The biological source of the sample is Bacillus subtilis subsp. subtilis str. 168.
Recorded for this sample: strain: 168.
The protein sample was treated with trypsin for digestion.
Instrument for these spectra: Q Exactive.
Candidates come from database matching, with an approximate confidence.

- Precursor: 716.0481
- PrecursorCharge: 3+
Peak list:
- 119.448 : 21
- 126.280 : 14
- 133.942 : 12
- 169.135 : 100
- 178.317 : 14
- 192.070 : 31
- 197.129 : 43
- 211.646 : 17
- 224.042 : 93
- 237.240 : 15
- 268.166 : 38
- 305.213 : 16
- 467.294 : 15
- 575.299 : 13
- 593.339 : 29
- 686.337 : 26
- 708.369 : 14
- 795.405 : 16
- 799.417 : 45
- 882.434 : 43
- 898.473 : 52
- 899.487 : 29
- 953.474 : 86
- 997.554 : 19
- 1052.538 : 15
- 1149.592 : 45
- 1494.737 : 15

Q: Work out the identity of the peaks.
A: y5 at 593.34, y6 +D at 708.37, y7 +S at 795.41, y8 +S at 882.43, y9 +A at 953.47, y10 +V at 1052.54, y11 +P at 1149.59, y11^2+ at 575.30, b6 at 686.34, b7 +L at 799.42, b8 +V at 898.47, b9 +V at 997.55, internal-VP-CO at 169.14, internal-VP at 197.13, internal-PVA at 268.17

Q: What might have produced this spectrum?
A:
  NGYHTILVVPVASSDGFITR (confidence 99%)